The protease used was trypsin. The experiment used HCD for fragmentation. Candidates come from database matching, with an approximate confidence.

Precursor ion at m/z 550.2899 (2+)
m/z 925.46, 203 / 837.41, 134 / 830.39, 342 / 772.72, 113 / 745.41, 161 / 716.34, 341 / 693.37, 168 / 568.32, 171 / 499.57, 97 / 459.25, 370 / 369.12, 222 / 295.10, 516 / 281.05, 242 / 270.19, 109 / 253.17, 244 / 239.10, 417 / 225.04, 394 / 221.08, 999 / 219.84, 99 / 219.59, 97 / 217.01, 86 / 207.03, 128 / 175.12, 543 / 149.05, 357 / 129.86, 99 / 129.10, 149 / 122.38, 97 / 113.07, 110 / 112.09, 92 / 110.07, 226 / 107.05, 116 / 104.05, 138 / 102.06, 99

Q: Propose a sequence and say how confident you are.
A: LRNPSPMER
Match probability: 0.99

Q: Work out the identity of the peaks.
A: {"175.12": "y1", "830.39": "y7", "716.34": "y6", "253.17": "b2-17", "925.46": "b8", "568.32": "b5", "104.05": "imm M", "270.19": "b2", "102.06": "imm E", "112.09": "imm R-17"}

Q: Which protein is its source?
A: Meiotic sister-chromatid recombination protein 6, mitochondrial (MSC6, Q08818), residues 93 to 101.

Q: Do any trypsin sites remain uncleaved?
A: The chain stayed uncut after R2, which makes 1.

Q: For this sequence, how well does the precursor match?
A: +4.4 ppm, based on a calculated m/z of 550.2875.

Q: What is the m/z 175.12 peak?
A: You are looking at y1 at m/z 175.12, which corresponds to the last residue (R), charge 1+.